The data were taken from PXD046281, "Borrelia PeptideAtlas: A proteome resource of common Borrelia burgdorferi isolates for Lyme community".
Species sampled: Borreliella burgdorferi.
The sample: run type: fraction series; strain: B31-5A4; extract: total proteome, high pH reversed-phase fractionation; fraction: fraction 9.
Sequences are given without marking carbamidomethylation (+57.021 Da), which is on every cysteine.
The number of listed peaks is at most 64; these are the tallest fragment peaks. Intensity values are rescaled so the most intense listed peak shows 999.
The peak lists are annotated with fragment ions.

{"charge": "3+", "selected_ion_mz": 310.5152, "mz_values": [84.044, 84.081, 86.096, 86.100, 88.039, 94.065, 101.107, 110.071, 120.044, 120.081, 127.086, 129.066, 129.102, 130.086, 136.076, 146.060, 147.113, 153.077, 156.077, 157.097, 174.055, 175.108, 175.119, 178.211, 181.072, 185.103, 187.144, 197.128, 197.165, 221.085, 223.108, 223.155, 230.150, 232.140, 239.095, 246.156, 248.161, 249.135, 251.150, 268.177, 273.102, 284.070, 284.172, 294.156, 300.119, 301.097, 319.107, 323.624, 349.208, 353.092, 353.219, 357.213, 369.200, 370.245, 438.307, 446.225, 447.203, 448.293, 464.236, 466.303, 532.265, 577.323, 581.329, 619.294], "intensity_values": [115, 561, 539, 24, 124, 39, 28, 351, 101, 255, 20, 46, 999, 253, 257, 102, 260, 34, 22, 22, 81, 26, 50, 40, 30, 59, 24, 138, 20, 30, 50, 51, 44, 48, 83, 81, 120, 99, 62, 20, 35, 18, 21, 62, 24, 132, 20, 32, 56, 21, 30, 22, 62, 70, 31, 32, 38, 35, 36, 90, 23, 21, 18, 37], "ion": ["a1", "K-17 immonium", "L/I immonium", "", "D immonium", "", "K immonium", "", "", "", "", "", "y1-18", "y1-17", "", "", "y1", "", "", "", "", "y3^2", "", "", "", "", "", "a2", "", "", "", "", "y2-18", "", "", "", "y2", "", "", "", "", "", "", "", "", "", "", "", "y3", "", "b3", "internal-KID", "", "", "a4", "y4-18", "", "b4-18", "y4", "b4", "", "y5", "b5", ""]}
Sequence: (pyro)-EIKIDTTK
Confidence in the match: 0.99
PTMs: cyclisation to pyroglutamate on the N-terminus
Intensity explained: 57%
Measured neutral mass: 928.524 Da
Order not shown by the fragments: E1-K3